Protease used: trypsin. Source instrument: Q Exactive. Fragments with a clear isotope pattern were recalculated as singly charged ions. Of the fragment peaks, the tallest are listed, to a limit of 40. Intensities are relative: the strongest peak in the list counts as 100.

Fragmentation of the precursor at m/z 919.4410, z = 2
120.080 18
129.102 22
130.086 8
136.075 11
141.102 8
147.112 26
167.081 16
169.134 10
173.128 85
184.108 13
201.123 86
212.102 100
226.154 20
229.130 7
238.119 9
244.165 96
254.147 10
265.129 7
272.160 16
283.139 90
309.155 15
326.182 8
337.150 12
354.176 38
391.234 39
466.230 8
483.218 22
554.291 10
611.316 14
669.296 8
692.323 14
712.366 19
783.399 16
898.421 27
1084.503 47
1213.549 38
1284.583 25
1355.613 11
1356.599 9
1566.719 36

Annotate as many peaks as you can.
120.080 (imm(F)), 129.102 (y1-H2O), 130.086 (y1-NH3), 136.075 (imm(Y)), 147.112 (y1), 173.128 (a2), 184.108 (int PN-CO), 201.123 (b2), 212.102 (int PN), 226.154 (y2-H2O), 244.165 (y2), 254.147 (b3-H2O), 272.160 (b3), 283.139 (int APN), 354.176 (int APNA), 391.234 (y3), 466.230 (b5-NH3), 483.218 (int PNAAE), 554.291 (b6), 611.316 (y5), 669.296 (int PNAAEW), 712.366 (y6), 783.399 (y7), 898.421 (y8), 1084.503 (y9), 1213.549 (y10), 1284.583 (b13), 1355.613 (y12), 1566.719 (y14)

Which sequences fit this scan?
#1 SLAPNAAEWDATGYFPK: firm, 99%

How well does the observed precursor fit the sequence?
The m/z should be 919.4414 in theory, so the error is -0.4 ppm.

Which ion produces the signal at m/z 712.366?
The ion y6 accounts for m/z 712.366: the last 6 residues (TGYFPK), charge 1+.

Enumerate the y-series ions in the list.
y1, y2, y3, y5, y6, y7, y8, y9, y10, y12 and y14.